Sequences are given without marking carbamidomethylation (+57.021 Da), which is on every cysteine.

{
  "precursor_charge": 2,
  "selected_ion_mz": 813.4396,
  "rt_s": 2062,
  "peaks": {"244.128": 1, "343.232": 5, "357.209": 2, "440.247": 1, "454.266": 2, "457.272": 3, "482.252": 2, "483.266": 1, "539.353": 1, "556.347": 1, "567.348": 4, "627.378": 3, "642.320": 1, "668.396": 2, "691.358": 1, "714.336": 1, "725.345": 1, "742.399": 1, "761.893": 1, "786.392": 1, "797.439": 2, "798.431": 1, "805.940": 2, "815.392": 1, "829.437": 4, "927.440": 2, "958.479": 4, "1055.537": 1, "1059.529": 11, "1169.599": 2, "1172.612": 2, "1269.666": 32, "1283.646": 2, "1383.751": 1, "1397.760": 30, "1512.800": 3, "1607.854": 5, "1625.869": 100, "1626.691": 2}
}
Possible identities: {"LDKPITESDAVNPVK": "99%"}
PTMs: none; Precursor error: -1.6 ppm; Intensity explained: 90%; Cleavages seen: 12 of 14; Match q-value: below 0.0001; Neutral mass: 1624.865 Da
Peak labels:
m/z 343.232: y3
m/z 457.272: y4
m/z 556.347: y5
m/z 627.378: y6
m/z 742.399: y7
m/z 829.437: y8
m/z 958.479: y9
m/z 1059.529: y10
m/z 1172.612: y11
m/z 1269.666: y12
m/z 1397.760: y13
m/z 1512.800: y14
m/z 357.209: b3
m/z 454.266: b4
m/z 567.348: b5
m/z 668.396: b6
m/z 797.439: b7
m/z 1169.599: b11
m/z 1283.646: b12
m/z 642.320: b12(2+)
m/z 440.247: y4-NH3
m/z 539.353: a5
m/z 1625.869: precursor
m/z 244.128: internal-DK

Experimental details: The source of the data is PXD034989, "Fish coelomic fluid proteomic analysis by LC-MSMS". The enzyme used for digestion was trypsin. The instrument in this experiment was timsTOF Pro.